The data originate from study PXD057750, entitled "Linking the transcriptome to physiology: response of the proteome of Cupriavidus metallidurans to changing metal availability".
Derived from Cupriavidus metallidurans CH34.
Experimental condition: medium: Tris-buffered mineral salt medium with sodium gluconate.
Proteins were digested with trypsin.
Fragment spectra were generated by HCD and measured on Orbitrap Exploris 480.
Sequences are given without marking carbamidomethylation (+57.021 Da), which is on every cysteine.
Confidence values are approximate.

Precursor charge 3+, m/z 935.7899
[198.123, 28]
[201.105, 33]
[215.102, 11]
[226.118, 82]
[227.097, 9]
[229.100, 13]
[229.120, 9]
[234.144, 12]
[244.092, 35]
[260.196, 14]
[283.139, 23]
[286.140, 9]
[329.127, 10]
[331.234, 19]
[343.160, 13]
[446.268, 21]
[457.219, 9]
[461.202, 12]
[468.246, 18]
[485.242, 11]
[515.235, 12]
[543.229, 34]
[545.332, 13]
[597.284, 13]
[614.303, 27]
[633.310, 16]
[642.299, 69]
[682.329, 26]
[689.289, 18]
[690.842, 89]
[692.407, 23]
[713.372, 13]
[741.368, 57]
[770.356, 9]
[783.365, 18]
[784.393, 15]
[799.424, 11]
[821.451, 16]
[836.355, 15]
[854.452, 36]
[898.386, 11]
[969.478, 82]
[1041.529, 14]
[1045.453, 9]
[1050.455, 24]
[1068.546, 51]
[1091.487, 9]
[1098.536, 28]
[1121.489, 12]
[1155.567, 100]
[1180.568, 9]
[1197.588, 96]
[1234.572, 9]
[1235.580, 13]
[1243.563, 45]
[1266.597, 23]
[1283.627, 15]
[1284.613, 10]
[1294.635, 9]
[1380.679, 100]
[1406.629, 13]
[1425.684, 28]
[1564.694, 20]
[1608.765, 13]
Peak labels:
260.196,y2
331.234,y3
545.332,y5
1041.529,y9
1098.536,y10
1155.567,y11
1283.627,y12
1380.679,y13
690.842,y13 2+
1608.765,y15
543.229,b5
642.299,b6
741.368,b7
854.452,b8
969.478,b9
485.242,b9 2+
1068.546,b10
1197.588,b11
1294.635,b12
1425.684,b13
1266.597,y12-NH3
633.310,y12-H2O 2+
682.329,y13-NH3 2+
515.235,a5
614.303,a6
713.372,a7
198.123,internal PQ-CO
201.105,internal PM-CO
215.102,internal DV
226.118,internal PQ
229.100,internal PM
229.120,internal LD
283.139,internal PQG
286.140,internal VDA
457.219,internal YGHV
Peptide matches:
  GQYGHVVLDVEPMPQGGGYEFVDAIK (confidence 99%)
Mods: none
Formula: C127H189N31O39S
Mass error: -0.0 ppm
Explained intensity: 73%
Protein: Elongation factor G 2 (fusA2, Q1LAN7)
Protein positions: 511-536
Neutral mass: 2804.348 Da